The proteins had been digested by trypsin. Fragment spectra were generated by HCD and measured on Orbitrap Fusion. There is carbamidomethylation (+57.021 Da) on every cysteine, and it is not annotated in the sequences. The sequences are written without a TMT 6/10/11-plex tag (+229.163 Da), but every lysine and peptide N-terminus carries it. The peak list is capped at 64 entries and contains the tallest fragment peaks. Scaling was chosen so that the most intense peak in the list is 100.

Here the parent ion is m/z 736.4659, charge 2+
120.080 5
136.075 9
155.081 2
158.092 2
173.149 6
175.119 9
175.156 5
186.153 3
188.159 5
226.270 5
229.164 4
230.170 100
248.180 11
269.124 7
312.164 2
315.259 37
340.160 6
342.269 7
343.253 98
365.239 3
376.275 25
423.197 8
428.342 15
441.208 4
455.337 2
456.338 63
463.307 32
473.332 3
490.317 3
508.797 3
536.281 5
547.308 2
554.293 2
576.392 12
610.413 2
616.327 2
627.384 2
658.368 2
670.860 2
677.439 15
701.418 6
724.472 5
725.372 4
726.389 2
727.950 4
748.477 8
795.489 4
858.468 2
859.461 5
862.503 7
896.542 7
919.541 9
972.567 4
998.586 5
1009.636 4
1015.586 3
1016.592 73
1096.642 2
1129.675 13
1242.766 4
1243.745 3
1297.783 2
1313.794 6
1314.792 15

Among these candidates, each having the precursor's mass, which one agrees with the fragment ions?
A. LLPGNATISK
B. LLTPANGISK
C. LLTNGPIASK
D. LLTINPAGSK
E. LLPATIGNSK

Answer: A
b and y ions matched in the spectrum: 15 for A, 11 for B, 9 for C, 9 for D and 10 for E.

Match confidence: very high
Assigned peaks: int. PG 155.081, tag ion 230.170, int. PGN 269.124, a1 315.259, int. PGNA 340.160, b1 343.253, y1 376.275, a2 428.342, int. PGNAT 441.208, b2 456.338, y2 463.307, y8 2+ 508.797, int. PGNATI 554.293, y3 576.392, b4 610.413, y4 677.439, parent-NH3 2+ 727.950, y5 748.477, b6 795.489, b7 896.542, y7 919.541, y8-H2O 998.586, y8 1016.592, b9 1096.642, y9 1129.675